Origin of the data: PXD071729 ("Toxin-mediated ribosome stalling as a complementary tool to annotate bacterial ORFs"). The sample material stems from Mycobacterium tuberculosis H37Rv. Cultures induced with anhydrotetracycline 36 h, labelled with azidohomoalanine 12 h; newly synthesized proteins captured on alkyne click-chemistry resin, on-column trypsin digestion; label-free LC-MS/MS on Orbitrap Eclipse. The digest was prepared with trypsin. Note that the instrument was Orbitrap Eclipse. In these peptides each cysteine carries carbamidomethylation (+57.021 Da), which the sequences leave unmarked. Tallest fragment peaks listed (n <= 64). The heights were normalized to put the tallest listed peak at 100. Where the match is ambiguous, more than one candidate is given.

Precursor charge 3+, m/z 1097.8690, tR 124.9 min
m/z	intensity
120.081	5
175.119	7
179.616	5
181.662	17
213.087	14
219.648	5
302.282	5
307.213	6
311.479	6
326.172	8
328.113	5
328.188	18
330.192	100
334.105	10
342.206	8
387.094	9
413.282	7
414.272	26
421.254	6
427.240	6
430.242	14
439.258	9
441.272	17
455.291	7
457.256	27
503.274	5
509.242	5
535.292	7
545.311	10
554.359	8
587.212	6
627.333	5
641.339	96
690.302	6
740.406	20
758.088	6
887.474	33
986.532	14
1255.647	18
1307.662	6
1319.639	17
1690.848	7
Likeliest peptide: QDCVTGSSTVASLDPDLLIGEM[Oxidation]VFVPNPSAR - 0.60
Peak identities:
120.081 imm(F)
175.119 y1
326.172 LDP internal
328.113 DPD internal
334.105 GEM[Oxidation] internal
342.206 DLL internal
387.094 b3-NH3
430.242 y4
439.258 PDLL internal
587.212 b5-NH3
641.339 y6
740.406 y7
887.474 y8
986.532 y9
1255.647 y12-CH4SO
1307.662 y25-NH3++
1319.639 y12